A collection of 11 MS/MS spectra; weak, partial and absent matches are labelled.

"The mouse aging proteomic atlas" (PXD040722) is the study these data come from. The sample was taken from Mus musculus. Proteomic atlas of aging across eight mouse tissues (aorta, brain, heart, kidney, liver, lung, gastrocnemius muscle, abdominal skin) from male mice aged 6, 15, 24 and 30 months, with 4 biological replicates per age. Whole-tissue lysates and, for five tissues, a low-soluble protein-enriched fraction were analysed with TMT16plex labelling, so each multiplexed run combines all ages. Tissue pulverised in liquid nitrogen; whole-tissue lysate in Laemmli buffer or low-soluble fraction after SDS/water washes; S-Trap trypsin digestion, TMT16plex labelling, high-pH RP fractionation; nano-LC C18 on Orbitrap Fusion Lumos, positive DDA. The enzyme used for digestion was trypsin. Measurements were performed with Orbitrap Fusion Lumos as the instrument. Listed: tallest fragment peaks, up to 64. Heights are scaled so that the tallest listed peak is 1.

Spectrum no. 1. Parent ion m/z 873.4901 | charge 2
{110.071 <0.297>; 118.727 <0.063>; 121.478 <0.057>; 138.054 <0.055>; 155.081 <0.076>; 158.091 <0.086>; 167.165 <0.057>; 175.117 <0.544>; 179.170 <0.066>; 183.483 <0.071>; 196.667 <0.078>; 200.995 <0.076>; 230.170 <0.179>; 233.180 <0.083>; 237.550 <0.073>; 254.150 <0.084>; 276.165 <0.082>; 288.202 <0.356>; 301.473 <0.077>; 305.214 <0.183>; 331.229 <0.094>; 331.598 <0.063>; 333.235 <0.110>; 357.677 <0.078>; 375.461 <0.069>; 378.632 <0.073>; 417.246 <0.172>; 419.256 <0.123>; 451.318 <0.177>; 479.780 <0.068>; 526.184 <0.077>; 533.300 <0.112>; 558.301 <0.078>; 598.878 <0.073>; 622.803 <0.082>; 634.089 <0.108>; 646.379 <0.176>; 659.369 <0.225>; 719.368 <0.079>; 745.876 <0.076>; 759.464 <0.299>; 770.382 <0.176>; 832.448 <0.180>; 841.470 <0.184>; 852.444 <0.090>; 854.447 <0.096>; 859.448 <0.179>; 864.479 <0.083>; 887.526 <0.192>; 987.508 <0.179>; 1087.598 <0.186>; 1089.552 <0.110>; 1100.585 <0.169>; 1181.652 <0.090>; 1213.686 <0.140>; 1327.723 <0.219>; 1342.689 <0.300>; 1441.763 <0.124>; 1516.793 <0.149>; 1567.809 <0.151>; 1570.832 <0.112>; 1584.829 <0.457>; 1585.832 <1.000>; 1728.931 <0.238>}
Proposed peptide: [TMTpro]-NNLLQAELEELR (99%)
PTMs: a TMTpro tag on the N-terminus | Calculated mass: 1744.9644 Da
Fragment ions:
mz,ion
175.117,y1 +R
288.202,y2 +L
417.246,y3 +E
659.369,y5 +LE
859.448,y7 +AE
987.508,y8 +Q
1100.585,y9 +L
1213.686,y10 +L
1327.723,y11 +N
419.256,b1 +[TMTpro]-N
533.300,b2 +N
646.379,b3 +L
759.464,b4 +L
887.526,b5 +Q
1087.598,b7 +AE
158.091,y1-NH3
1441.763,b10-NH3
864.479,precursor-H2O 2+
305.214,tag ion

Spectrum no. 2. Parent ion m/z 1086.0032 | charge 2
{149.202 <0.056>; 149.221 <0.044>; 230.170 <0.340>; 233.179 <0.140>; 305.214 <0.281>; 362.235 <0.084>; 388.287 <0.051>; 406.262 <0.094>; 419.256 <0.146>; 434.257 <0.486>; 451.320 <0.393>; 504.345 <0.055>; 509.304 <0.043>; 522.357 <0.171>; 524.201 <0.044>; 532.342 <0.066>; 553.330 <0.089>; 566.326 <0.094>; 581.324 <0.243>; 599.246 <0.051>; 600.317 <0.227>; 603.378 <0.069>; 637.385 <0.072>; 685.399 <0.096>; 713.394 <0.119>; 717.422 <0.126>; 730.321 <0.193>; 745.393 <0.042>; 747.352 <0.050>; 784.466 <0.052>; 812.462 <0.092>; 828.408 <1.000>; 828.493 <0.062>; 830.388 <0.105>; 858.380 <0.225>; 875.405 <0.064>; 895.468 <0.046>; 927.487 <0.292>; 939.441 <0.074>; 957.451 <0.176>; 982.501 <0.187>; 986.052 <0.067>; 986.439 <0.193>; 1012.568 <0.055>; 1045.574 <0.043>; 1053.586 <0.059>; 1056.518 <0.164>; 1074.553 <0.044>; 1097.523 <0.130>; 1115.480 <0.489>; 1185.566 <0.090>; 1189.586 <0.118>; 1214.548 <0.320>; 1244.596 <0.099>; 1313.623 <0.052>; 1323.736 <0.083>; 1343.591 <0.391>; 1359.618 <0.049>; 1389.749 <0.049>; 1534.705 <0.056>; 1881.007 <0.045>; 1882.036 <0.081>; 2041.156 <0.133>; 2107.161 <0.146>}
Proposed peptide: [+304.2071]-EFC[+45.9877]QQEVEPMC[+45.9877]K[+304.2071] (90%)
Source protein: Ubiquitin thioesterase OTUB1 (Otub1, Q7TQI3)
Fragment ions:
mz,ion
451.320,y1 +K[+304.2071]
600.317,y2 +C[+45.9877]
828.408,y4 +PM
957.451,y5 +E
1056.518,y6 +V
1185.566,y7 +E
1313.623,y8 +Q
434.257,b1 +[+304.2071]-E
581.324,b2 +F
730.321,b3 +C[+45.9877]
858.380,b4 +Q
986.439,b5 +Q
1115.480,b6 +E
1214.548,b7 +V
1343.591,b8 +E
939.441,y5-H2O
406.262,a1
553.330,a2
830.388,a4
305.214,tag ion

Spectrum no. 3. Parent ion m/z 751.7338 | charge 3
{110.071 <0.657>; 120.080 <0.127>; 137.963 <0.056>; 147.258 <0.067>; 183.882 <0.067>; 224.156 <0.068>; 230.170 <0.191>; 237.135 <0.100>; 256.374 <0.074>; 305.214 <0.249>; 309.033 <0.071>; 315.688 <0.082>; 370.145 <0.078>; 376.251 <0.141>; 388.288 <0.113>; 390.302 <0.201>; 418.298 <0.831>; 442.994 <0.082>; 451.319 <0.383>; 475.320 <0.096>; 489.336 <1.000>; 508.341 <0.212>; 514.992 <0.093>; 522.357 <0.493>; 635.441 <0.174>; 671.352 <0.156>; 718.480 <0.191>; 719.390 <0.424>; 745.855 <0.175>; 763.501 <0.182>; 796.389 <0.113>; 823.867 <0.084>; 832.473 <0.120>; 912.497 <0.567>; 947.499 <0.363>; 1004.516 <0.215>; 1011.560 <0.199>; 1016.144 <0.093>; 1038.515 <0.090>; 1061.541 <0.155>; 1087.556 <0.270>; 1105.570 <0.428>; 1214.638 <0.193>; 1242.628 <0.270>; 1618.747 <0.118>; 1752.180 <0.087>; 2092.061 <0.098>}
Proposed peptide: [+304.2071]-AVEDIDGTHVC[+45.9877]QLAK[+304.2071] (90%)
Source protein: Integrin beta-4 (Itgb4, A2A863)
Fragment ions:
mz,ion
451.319,y1 +K[+304.2071]
522.357,y2 +A
635.441,y3 +L
763.501,y4 +Q
912.497,y5 +C[+45.9877]
1011.560,y6 +V
376.251,b1 +[+304.2071]-A
475.320,b2 +V
719.390,b4 +ED
832.473,b5 +I
947.499,b6 +D
1004.516,b7 +G
1105.570,b8 +T
1242.628,b9 +H
671.352,b10 2+ +V
745.855,b11 2+ +C[+45.9877]
1618.747,b12 +Q
1087.556,b8-H2O
1214.638,a9
237.135,internal-HV
110.071,H immonium
305.214,tag ion

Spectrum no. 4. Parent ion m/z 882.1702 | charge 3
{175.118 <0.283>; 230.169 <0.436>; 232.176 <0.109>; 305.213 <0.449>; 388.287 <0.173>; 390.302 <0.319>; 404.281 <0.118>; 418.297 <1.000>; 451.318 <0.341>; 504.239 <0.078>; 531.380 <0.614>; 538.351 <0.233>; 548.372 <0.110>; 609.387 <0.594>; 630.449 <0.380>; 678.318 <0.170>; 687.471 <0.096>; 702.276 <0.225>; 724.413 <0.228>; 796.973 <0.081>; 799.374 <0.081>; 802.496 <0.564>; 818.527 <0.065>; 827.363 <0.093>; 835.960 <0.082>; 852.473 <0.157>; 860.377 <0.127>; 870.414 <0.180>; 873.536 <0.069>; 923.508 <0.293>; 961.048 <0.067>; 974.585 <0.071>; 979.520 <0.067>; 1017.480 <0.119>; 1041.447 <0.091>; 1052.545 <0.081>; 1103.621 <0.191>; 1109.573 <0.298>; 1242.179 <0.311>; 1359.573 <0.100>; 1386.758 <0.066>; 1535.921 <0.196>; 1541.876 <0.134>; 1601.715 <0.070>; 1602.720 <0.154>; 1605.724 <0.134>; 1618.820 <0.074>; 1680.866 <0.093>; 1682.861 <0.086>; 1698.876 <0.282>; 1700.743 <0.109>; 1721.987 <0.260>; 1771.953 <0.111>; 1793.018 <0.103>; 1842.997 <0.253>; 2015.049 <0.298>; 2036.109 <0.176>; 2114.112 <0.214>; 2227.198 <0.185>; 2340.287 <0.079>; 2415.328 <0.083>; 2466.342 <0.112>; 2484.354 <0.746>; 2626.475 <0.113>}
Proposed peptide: [TMTpro]-IIVGDATEK[TMTpro]GEAQDASK[TMTpro] (99%)
PTMs: a TMTpro tag on the N-terminus, a TMTpro tag on K9 and a TMTpro tag on K17 | Calculated mass: 2643.4901 Da | Source protein: Splicing factor 45 (Rbm17, Q8JZX4)
Fragment ions:
mz,ion
451.318,y1 +K[TMTpro]
538.351,y2 +S
609.387,y3 +A
724.413,y4 +D
852.473,y5 +Q
923.508,y6 +A
1052.545,y7 +E
1109.573,y8 +G
1541.876,y9 +K[TMTpro]
835.960,y10 2+ +E
1771.953,y11 +T
1842.997,y12 +A
979.520,y13 2+ +D
2015.049,y14 +G
2114.112,y15 +V
2227.198,y16 +I
418.297,b1 +[TMTpro]-I
531.380,b2 +I
630.449,b3 +V
687.471,b4 +G
802.496,b5 +D
873.536,b6 +A
974.585,b7 +T
1103.621,b8 +E
1535.921,b9 +K[TMTpro]
796.973,b10 2+ +G
1721.987,b11 +E
1793.018,b12 +A
961.048,b13 2+ +Q
2036.109,b14 +D
390.302,a1
305.213,tag ion

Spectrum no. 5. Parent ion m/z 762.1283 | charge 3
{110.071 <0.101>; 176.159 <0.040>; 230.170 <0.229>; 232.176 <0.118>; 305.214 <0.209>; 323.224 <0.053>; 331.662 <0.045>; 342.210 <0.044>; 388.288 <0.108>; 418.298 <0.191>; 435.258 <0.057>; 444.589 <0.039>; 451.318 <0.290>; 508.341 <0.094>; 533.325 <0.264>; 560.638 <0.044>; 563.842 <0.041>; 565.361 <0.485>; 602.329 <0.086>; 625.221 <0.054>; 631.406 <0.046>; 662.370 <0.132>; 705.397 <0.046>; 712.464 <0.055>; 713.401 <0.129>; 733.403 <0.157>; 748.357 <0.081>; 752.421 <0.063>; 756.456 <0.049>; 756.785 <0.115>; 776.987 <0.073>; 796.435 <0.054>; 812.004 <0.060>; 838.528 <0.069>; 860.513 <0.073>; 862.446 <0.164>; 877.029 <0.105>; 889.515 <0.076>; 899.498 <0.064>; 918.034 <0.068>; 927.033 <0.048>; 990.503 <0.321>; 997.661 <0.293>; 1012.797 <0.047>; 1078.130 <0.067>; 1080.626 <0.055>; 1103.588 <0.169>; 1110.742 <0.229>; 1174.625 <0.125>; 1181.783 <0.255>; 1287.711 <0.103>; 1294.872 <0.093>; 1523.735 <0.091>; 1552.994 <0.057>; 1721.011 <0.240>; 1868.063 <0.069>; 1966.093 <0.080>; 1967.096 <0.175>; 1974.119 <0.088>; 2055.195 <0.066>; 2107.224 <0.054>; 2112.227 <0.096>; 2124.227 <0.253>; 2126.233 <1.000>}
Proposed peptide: [TMTpro]-LDEAEQLALK[TMTpro]GGK[TMTpro] (50%); or [TMTpro]-LDEAEQIALK[TMTpro]GGK[TMTpro] (50%)
These differ only by I and L, which have the same mass.
Fragment ions (first sequence):
mz,ion
451.318,y1 +K[TMTpro]
508.341,y2 +G
565.361,y3 +G
997.661,y4 +K[TMTpro]
1110.742,y5 +L
1181.783,y6 +A
1294.872,y7 +L
812.004,y10 2+ +AEQ
418.298,b1 +[TMTpro]-L
533.325,b2 +D
662.370,b3 +E
733.403,b4 +A
862.446,b5 +E
990.503,b6 +Q
1103.588,b7 +L
1174.625,b8 +A
1287.711,b9 +L
860.513,b10 2+ +K[TMTpro]
756.456,precursor-NH3 3+
305.214,tag ion
756.785,precursor-NH3 3+ M+1

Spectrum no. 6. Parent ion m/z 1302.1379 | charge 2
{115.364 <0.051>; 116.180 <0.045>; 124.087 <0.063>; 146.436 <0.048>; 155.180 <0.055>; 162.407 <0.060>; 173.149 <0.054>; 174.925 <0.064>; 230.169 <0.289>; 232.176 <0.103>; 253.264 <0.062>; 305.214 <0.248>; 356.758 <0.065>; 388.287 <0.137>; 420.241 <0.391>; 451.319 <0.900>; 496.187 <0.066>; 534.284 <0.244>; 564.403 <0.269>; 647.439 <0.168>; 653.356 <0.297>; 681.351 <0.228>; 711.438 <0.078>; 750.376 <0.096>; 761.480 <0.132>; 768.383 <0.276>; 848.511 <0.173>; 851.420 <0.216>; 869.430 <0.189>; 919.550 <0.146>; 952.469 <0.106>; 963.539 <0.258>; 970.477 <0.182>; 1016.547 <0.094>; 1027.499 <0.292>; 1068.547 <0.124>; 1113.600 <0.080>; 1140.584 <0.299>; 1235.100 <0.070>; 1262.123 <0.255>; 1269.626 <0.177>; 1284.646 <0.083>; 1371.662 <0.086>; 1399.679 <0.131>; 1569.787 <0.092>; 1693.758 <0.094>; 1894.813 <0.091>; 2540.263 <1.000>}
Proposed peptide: [+304.2071]-DNFSTTGIETTC[+45.9877]ASNM[+15.9949]LK[+304.2071] (90%)
Source protein: Glutamyl-tRNA(Gln) amidotransferase subunit A, mitochondrial (Qrsl1, Q9CZN8)
Fragment ions:
mz,ion
451.319,y1 +K[+304.2071]
564.403,y2 +L
711.438,y3 +M[+15.9949]
420.241,b1 +[+304.2071]-D
534.284,b2 +N
681.351,b3 +F
768.383,b4 +S
869.430,b5 +T
970.477,b6 +T
1027.499,b7 +G
1140.584,b8 +I
1269.626,b9 +E
647.439,y3-CH4SO
761.480,y4-CH4SO
848.511,y5-CH4SO
919.550,y6-CH4SO
1068.547,y7-CH4SO
1399.679,y10-CH4SO
1569.787,y12-CH4SO
750.376,b4-H2O
851.420,b5-H2O
952.469,b6-H2O
653.356,a3
305.214,tag ion

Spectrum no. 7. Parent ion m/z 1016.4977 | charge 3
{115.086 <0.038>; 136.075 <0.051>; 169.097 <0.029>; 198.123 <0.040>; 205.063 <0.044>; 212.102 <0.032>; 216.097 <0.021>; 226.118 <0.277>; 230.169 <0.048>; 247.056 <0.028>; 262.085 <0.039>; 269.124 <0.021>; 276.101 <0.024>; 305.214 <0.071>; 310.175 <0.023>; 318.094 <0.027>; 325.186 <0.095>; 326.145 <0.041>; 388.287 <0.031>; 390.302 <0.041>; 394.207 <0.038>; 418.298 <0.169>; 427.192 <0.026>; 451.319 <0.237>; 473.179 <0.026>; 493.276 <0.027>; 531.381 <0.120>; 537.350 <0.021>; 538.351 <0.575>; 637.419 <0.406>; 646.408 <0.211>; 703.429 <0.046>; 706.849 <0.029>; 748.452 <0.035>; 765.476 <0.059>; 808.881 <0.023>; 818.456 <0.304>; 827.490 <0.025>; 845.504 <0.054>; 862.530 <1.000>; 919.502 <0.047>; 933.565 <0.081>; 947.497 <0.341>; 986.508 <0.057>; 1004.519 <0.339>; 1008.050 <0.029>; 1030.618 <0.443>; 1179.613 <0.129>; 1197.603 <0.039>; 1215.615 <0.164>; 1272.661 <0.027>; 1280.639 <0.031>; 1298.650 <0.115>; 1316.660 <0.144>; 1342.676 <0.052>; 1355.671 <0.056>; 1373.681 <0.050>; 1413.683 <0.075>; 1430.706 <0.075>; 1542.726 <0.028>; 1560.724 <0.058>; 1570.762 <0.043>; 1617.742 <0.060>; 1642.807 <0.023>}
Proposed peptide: [+304.2071]-LLDGDEGPNTGGM[+15.9949]GAYC[+45.9877]PAPQVSK[+304.2071] (90%)
Source protein: Trifunctional purine biosynthetic protein adenosine-3 (Gart, Q64737)
Fragment ions:
mz,ion
451.319,y1 +K[+304.2071]
538.351,y2 +S
637.419,y3 +V
765.476,y4 +Q
862.530,y5 +P
933.565,y6 +A
1030.618,y7 +P
1179.613,y8 +C[+45.9877]
1342.676,y9 +Y
418.298,b1 +[+304.2071]-L
531.381,b2 +L
646.408,b3 +D
703.429,b4 +G
818.456,b5 +D
947.497,b6 +E
1004.519,b7 +G
1215.615,b9 +PN
1316.660,b10 +T
1373.681,b11 +G
1430.706,b12 +G
748.452,y4-NH3
845.504,y5-NH3
986.508,b7-H2O
1197.603,b9-H2O
1298.650,b10-H2O
1355.671,b11-H2O
1413.683,b12-NH3
1560.724,b13-NH3
1570.762,b14-CH4SO
1617.742,b14-NH3
390.302,a1
919.502,a6
169.097,internal-PA
198.123,internal-PQ-CO
205.063,internal-GM[+15.9949]
212.102,internal-PN
216.097,internal-NT
226.118,internal-PQ
247.056,internal-C[+45.9877]P
262.085,internal-GGM[+15.9949]
269.124,internal-GPN
276.101,internal-M[+15.9949]GA
318.094,internal-C[+45.9877]PA
325.186,internal-PQV
394.207,internal-PAPQ
427.192,internal-PNTGG
493.276,internal-PAPQV
136.075,Y immonium
305.214,tag ion

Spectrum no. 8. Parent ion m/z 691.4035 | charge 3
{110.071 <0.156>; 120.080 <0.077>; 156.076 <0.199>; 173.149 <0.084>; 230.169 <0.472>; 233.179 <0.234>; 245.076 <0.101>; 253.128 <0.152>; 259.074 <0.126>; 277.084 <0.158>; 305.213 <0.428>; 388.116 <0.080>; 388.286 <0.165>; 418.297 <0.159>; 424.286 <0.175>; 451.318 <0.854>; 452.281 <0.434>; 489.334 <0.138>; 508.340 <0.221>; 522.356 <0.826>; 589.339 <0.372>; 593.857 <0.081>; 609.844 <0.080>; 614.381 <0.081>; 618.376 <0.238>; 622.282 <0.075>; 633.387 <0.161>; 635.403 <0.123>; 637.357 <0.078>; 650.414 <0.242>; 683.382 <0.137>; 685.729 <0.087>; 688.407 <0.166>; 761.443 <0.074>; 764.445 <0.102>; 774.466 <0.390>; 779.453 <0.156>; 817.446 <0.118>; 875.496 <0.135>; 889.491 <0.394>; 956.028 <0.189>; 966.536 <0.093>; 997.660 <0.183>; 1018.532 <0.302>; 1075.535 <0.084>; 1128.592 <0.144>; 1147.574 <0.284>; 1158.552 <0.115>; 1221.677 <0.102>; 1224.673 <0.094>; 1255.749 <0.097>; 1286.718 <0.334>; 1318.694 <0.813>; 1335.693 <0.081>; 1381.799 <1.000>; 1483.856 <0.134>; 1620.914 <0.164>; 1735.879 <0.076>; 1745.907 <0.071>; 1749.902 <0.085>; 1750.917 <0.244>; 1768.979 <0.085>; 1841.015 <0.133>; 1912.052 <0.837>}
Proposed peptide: [TMTpro]-FHVEEEGK[TMTpro]GK[TMTpro] (99%)
PTMs: a TMTpro tag on the N-terminus, a TMTpro tag on K8 and a TMTpro tag on K10 | Calculated mass: 2071.1884 Da
Fragment ions:
mz,ion
451.318,y1 +K[TMTpro]
508.340,y2 +G
997.660,y4 +GK[TMTpro]
1255.749,y6 +EE
1483.856,y8 +VE
1620.914,y9 +H
452.281,b1 +[TMTpro]-F
589.339,b2 +H
688.407,b3 +V
817.446,b4 +E
1075.535,b6 +EE
424.286,a1
685.729,precursor-NH3 3+
110.071,H immonium
120.080,F immonium
305.213,tag ion

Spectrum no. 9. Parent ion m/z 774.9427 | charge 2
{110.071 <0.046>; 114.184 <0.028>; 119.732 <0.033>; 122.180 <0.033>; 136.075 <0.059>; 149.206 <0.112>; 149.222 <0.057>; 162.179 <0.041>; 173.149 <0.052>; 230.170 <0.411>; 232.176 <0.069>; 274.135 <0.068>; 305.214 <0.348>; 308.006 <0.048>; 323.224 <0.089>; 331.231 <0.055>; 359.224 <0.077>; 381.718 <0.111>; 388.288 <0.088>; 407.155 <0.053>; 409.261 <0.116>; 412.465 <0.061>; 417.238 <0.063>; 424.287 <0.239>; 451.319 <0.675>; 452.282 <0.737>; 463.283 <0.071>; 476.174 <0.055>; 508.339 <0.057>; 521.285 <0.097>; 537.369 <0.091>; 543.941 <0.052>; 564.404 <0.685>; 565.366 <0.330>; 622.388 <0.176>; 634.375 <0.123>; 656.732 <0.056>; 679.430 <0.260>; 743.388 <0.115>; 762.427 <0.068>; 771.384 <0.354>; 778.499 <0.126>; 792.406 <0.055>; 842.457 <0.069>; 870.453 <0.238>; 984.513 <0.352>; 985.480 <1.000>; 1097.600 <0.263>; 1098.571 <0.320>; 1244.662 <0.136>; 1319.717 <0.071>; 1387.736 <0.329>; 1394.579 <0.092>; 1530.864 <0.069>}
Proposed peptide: [+304.2071]-FLGC[+45.9877]VDIK[+304.2071] (90%)
Source protein: 26S proteasome non-ATPase regulatory subunit 13 (Psmd13, Q9WVJ2)
Fragment ions:
mz,ion
451.319,y1 +K[+304.2071]
564.404,y2 +I
679.430,y3 +D
778.499,y4 +V
984.513,y6 +GC[+45.9877]
1097.600,y7 +L
452.282,b1 +[+304.2071]-F
565.366,b2 +L
622.388,b3 +G
771.384,b4 +C[+45.9877]
870.453,b5 +V
985.480,b6 +D
1098.571,b7 +I
424.287,a1
537.369,a2
743.388,a4
842.457,a5
305.214,tag ion

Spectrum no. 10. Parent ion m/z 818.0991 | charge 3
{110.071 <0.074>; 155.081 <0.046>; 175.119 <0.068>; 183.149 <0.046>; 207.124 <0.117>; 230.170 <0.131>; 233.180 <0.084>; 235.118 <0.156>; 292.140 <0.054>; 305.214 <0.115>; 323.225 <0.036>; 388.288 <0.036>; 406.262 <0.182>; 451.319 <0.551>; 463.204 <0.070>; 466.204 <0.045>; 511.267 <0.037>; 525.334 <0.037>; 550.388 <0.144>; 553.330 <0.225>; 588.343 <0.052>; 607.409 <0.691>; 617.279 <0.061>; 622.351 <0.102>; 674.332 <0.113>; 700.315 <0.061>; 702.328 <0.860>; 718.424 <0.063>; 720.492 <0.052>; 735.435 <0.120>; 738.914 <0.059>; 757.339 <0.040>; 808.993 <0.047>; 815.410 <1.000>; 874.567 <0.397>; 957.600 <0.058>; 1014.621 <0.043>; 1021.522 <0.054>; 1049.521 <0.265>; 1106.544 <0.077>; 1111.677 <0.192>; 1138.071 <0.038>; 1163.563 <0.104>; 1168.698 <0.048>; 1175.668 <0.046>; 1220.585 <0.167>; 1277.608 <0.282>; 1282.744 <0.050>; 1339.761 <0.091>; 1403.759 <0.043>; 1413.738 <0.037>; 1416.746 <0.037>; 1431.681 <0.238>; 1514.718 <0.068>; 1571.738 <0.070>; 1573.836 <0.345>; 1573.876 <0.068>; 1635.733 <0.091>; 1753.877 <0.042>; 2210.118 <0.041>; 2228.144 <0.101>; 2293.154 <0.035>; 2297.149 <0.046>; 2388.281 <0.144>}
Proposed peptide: [+304.2071]-TFC[+45.9877]IPHGGGGPGM[+15.9949]GPIGVK[+304.2071] (90%)
Source protein: Glycine dehydrogenase (decarboxylating), mitochondrial (Gldc, Q91W43)
Fragment ions:
mz,ion
451.319,y1 +K[+304.2071]
550.388,y2 +V
607.409,y3 +G
720.492,y4 +I
874.567,y6 +GP
1175.668,y9 +PGM[+15.9949]
588.343,y9 2+
1403.759,y13
406.262,b1 +[+304.2071]-T
553.330,b2 +F
702.328,b3 +C[+45.9877]
815.410,b4 +I
1049.521,b6 +PH
1106.544,b7 +G
1163.563,b8 +G
1220.585,b9 +G
1277.608,b10 +G
1431.681,b12 +PG
1635.733,b14 +M[+15.9949]G
957.600,y7-CH4SO
1014.621,y8-CH4SO
1111.677,y9-CH4SO
1168.698,y10-CH4SO
1282.744,y12-CH4SO
1339.761,y13-CH4SO
1573.876,y15-CH4SO
1514.718,b13-CH4SO
1571.738,b14-CH4SO
525.334,a2
674.332,a3
1021.522,a6
155.081,internal-GP
207.124,internal-PH-CO
235.118,internal-PH
292.140,internal-PHG
463.204,internal-PHGGGG
110.071,H immonium
305.214,tag ion

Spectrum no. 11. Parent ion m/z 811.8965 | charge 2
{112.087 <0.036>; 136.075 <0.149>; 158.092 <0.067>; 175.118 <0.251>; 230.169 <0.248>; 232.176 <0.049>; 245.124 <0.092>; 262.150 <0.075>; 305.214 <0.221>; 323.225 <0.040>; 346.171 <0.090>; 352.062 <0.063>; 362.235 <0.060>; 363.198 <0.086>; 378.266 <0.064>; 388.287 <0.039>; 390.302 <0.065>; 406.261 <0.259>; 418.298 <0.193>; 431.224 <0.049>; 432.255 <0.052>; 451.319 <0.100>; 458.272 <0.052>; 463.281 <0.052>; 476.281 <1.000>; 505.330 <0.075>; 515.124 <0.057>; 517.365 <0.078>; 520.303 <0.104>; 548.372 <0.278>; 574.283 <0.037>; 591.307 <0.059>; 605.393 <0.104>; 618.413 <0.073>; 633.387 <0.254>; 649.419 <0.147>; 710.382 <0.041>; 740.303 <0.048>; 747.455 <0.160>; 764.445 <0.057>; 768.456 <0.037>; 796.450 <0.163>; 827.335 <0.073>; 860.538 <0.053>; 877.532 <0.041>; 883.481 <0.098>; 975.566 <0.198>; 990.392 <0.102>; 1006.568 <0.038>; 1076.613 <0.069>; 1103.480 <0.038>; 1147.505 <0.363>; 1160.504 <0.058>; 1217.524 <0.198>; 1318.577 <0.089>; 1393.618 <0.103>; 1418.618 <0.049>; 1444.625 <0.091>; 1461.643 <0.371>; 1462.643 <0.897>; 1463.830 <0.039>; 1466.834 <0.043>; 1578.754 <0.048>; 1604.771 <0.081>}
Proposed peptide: [+304.2071]-TGGLYSC[+45.9877]DITSR (90%)
Source protein: Integrin alpha-6 (Itga6, Q61739)
Fragment ions:
mz,ion
175.118,y1 +R
262.150,y2 +S
363.198,y3 +T
476.281,y4 +I
591.307,y5 +D
740.303,y6 +C[+45.9877]
827.335,y7 +S
990.392,y8 +Y
1103.480,y9 +L
1160.504,y10 +G
1217.524,y11 +G
406.261,b1 +[+304.2071]-T
463.281,b2 +G
520.303,b3 +G
633.387,b4 +L
796.450,b5 +Y
883.481,b6 +S
1147.505,b8 +C[+45.9877]D
158.092,y1-NH3
245.124,y2-NH3
346.171,y3-NH3
458.272,y4-H2O
574.283,y5-NH3
378.266,a1
605.393,a4
768.456,a5
352.062,internal-SC[+45.9877]D
515.124,internal-YSC[+45.9877]D
112.087,R-NH3 immonium
136.075,Y immonium
305.214,tag ion